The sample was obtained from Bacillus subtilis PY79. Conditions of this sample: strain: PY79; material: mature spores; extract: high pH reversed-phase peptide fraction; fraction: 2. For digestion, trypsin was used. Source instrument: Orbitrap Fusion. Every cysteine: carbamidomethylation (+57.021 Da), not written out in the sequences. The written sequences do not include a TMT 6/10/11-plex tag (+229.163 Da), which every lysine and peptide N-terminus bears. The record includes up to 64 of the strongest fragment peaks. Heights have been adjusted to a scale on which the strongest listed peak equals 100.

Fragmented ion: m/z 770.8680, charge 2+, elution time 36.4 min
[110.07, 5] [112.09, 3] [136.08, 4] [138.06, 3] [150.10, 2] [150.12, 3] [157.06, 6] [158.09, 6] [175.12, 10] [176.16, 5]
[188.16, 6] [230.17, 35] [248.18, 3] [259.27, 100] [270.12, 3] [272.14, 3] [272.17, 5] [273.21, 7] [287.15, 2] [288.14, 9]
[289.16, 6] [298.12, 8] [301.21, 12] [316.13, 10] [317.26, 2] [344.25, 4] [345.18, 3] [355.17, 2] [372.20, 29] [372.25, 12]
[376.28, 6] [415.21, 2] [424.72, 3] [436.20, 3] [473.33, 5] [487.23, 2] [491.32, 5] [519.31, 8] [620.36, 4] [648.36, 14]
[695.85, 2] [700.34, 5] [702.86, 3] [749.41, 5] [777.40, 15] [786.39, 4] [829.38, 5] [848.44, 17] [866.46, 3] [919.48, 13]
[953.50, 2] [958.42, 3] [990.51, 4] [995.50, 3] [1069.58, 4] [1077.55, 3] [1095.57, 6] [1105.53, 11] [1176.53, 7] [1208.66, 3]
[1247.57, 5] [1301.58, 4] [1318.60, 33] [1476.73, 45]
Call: AAFEEAAADM[Oxidation]GGR
How sure: 0.99
Modifications: oxidation on M10; Precursor error: +1.6 ppm; Explained intensity: 42%; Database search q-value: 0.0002; From protein: Uncharacterized protein YqjE (yqjE, P54542); Position in protein: 265-277; Taxon: Bacillus subtilis; Neutral mass: 1539.721 Da
Explained peaks: {"Imm-R-17": 112.09, "y1-17": 158.09, "y1": 175.12, "intact tag": 230.17, "y3-17": 272.14, "a1": 273.21, "y3": 289.16, "b1": 301.21, "a2": 344.25, "y4-64": 372.20, "b2": 372.25, "y4": 436.20, "y5-64": 487.23, "a3": 491.32, "b3": 519.31, "a4": 620.36, "b4": 648.36, "y8-64": 700.34, "a5": 749.41, "b5": 777.40, "y9-64": 829.38, "b6": 848.44, "b7": 919.48, "y10-64": 958.42, "b8": 990.51, "y12-64": 1176.53}